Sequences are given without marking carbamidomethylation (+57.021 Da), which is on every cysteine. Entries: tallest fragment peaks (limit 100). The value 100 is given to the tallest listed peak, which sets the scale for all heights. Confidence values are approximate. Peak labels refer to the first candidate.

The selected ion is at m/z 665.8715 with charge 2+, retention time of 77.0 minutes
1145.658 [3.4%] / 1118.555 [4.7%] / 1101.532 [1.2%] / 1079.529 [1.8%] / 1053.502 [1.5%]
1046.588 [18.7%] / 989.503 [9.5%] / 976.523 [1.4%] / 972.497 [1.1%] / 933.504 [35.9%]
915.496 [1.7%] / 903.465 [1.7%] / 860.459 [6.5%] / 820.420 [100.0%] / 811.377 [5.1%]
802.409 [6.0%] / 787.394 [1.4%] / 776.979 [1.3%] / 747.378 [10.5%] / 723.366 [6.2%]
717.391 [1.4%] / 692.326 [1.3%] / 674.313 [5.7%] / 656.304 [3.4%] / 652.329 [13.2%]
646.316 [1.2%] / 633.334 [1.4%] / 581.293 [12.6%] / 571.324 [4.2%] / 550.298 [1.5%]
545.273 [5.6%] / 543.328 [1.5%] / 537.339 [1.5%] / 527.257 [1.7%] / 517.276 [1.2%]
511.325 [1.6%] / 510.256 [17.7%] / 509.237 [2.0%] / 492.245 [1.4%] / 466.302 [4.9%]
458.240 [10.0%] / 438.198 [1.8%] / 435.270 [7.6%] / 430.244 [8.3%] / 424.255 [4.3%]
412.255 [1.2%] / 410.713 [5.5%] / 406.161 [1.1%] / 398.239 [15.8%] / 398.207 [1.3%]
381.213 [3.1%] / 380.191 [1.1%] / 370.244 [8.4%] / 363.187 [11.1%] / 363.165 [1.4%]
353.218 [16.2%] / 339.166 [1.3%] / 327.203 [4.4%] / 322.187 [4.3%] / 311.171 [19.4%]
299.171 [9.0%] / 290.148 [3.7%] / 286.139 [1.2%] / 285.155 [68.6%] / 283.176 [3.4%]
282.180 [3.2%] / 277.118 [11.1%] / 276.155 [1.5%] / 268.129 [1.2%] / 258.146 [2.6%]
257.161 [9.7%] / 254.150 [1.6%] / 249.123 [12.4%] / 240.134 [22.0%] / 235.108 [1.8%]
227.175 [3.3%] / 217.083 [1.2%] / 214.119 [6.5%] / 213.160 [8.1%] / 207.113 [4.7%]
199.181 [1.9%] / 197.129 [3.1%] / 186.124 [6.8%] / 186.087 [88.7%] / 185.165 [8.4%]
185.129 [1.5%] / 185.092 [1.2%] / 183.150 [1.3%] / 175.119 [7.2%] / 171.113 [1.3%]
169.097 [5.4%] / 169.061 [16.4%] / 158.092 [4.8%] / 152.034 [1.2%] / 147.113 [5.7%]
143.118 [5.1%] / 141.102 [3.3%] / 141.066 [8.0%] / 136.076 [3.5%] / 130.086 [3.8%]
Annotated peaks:
147.11: y1 +K
276.16: y2 +E
363.19: y3 +S
510.26: y4 +F
581.29: y5 +A
652.33: y6 +A
723.37: y7 +A
820.42: y8 +P
410.71: y8++
933.50: y9 +L
1046.59: y10 +I
1145.66: y11 +V
186.09: b2 +AN
285.16: b3 +V
398.24: b4 +I
511.33: b5 +L
130.09: y1-NH3
258.15: y2-H2O
492.25: y4-H2O
802.41: y8-H2O
915.50: y9-H2O
169.06: b2-NH3
268.13: b3-NH3
381.21: b4-NH3
158.09: a2
257.16: a3
370.24: a4
141.10: int. PA-CO
169.10: int. PA
185.17: int. VI-CO
186.12: int. NV-CO
199.18: int. IL-CO
207.11: int. FS-CO
213.16: int. VI
214.12: int. NV
217.08: int. SE
227.18: int. IL
235.11: int. FS
240.13: int. PAA
282.18: int. LPA
290.15: int. AAF
311.17: int. PAAA
327.20: int. NVI
353.22: int. LPAA
458.24: int. PAAAF
545.27: int. PAAAFS
Proposed peptide: ANVILPAAAFSEK
Conf.: 99%
Share of listed intensity explained: 76%
Cleavages seen: 11 of 12
Precursor neutral mass: 1329.728 Da
Order not shown by the fragments: A1-N2
Further peaks fit a co-eluting peptide: FEELNM(ox)DLFR [z=2] - y1 175.12, b2 277.12, y2 322.19, b3 406.16, y3 435.27, y4 550.30, y6 811.38, y8 1053.50

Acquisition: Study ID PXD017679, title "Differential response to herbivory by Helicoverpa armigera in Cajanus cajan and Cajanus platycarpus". Sampled organism(s): Cajanus cajan. Sample conditions: material: leaf. The proteins were cleaved with trypsin. The instrument was Q Exactive HF.